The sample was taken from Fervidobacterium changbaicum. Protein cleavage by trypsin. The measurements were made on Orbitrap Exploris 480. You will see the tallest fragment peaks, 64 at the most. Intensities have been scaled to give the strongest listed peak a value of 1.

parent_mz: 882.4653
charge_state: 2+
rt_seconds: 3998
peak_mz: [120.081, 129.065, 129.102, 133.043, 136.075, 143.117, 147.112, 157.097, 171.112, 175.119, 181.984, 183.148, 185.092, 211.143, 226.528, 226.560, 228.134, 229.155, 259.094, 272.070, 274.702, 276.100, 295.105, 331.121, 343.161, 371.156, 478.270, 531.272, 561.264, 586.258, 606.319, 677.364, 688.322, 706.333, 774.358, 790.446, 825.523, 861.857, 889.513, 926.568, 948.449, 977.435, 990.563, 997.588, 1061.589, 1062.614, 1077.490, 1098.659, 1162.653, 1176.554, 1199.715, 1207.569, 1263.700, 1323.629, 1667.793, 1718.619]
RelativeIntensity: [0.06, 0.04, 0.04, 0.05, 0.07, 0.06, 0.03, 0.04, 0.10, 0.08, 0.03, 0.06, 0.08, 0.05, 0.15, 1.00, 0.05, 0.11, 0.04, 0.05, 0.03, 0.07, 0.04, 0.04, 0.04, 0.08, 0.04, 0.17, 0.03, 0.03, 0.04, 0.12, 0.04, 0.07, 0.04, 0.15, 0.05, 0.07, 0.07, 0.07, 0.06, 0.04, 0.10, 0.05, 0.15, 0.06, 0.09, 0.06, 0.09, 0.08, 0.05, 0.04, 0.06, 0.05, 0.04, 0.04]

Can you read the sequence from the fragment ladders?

Precursor record: m/z 882.4653 | charge 2+ | neutral mass 1762.916 Da.

With water plus a proton (19.018) as the starting point, the y ladder from the C-terminus reads:
y1 147.112: +128.094 = K
y? 478.270: +331.158 = an open gap
y? 606.319: +128.049 = Q
y? 677.364: +71.045 = A
y? 790.446: +113.082 = L/I
y? 889.513: +99.067 = V
y? 990.563: +101.050 = T
y? 1061.589: +71.026 = A
y? 1162.653: +101.064 = T
y? 1263.700: +101.047 = T
From the final y ion to the whole peptide (MH+): 500.22 = an open gap

Start at 1.007 (a proton) and follow the b series from the N-terminus:
b2 171.112: +170.105 = perhaps A + V, or G + L/I (order unknown)
b3 228.134: +57.022 = G
b4 343.161: +115.027 = D
b? 774.358: +431.197 = an open gap

b 343.161 plus y 1263.700 differs from the neutral mass plus two protons by 158.07 = perhaps A + S, or G + T (order unknown)

Sequence with mass gaps: [170.105]GD[158.07]TTATVLAQ[331.158]K. Leu and Ile weigh the same, so both are written L.

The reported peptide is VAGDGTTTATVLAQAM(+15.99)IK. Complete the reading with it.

The gap of 170.105 is VA, calculated 170.106.
The gap of 158.07 is GT, calculated 158.069.
The gap of 331.158 is AM(+15.99)I, calculated 331.157.
Calculated mass 1762.914 Da; observed 1762.916 Da.

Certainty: almost certain, 99%
Annotation: 147.112 y1, 478.270 y4, 606.319 y5, 677.364 y6, 790.446 y7, 889.513 y8, 990.563 y9, 1061.589 y10, 1162.653 y11, 1263.700 y12, 171.112 b2, 228.134 b3, 343.161 b4, 774.358 b9, 129.102 y1-H2O, 825.523 y8-CH4SO, 926.568 y9-CH4SO, 143.117 a2, 331.121 int(GDGT)